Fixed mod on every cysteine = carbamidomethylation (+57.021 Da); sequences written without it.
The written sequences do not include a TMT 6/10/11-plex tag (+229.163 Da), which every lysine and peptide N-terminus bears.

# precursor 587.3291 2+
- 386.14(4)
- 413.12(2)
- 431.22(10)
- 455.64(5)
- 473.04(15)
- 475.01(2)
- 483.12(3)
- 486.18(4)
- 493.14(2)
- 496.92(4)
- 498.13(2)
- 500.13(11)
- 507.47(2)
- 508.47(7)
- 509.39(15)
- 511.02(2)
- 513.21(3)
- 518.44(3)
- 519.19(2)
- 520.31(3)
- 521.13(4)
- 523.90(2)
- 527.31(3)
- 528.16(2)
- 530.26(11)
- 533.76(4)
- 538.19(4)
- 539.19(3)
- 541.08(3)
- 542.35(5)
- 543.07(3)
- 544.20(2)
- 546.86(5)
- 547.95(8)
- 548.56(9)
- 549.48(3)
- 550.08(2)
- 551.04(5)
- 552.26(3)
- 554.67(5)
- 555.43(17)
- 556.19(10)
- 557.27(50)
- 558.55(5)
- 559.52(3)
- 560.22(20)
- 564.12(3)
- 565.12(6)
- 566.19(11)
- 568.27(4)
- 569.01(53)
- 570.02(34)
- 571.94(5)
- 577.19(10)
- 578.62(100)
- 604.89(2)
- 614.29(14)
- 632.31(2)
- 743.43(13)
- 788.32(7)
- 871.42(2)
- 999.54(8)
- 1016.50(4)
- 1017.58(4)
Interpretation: RVEEQQR
ID confidence: good, 85%
Other candidates: nothing close
Modifications: only the fixed ones
Theoretical neutral mass: 1172.6465 Da
Mass error: -2.4 ppm
Share of listed intensity explained: 30%
Cleavages seen: 5 of 6
Species: Rattus norvegicus
Neutral mass: 1172.644 Da
Stretches of unproven order: V2-E3
Ions assigned:
- 386.14(4) (unknown)
- 413.12(2) (unknown)
- 431.22(10) (y3)
- 455.64(5) (unknown)
- 473.04(15) (unknown)
- 475.01(2) (unknown)
- 483.12(3) (unknown)
- 486.18(4) (unknown)
- 493.14(2) (unknown)
- 496.92(4) (unknown)
- 498.13(2) (unknown)
- 500.13(11) (unknown)
- 507.47(2) (unknown)
- 508.47(7) (unknown)
- 509.39(15) (unknown)
- 511.02(2) (unknown)
- 513.21(3) (unknown)
- 518.44(3) (unknown)
- 519.19(2) (unknown)
- 520.31(3) (unknown)
- 521.13(4) (unknown)
- 523.90(2) (unknown)
- 527.31(3) (unknown)
- 528.16(2) (unknown)
- 530.26(11) (unknown)
- 533.76(4) (unknown)
- 538.19(4) (unknown)
- 539.19(3) (unknown)
- 541.08(3) (unknown)
- 542.35(5) (unknown)
- 543.07(3) (unknown)
- 544.20(2) (unknown)
- 546.86(5) (unknown)
- 547.95(8) (unknown)
- 548.56(9) (unknown)
- 549.48(3) (unknown)
- 550.08(2) (unknown)
- 551.04(5) (unknown)
- 552.26(3) (unknown)
- 554.67(5) (unknown)
- 555.43(17) (unknown)
- 556.19(10) (unknown)
- 557.27(50) (unknown)
- 558.55(5) (unknown)
- 559.52(3) (unknown)
- 560.22(20) (y4)
- 564.12(3) (unknown)
- 565.12(6) (unknown)
- 566.19(11) (unknown)
- 568.27(4) (unknown)
- 569.01(53) (unknown)
- 570.02(34) (unknown)
- 571.94(5) (unknown)
- 577.19(10) (unknown)
- 578.62(100) (prec-H2O++)
- 604.89(2) (unknown)
- 614.29(14) (b3)
- 632.31(2) (unknown)
- 743.43(13) (b4)
- 788.32(7) (y6)
- 871.42(2) (b5)
- 999.54(8) (b6)
- 1016.50(4) (unknown)
- 1017.58(4) (unknown)

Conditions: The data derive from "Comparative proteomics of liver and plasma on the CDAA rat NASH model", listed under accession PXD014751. The biological material was derived from Rattus norvegicus. Sample conditions: strain: Han Wistar (RjHan:WI); time: 12 weeks on diet; diet: CDAA and CSAA animals mixed in one TMT plex. Proteins were proteolysed with trypsin. Instrument and fragmentation method: Orbitrap Fusion Lumos, CID. MS2 resolution: low (0.5 m/z tolerance).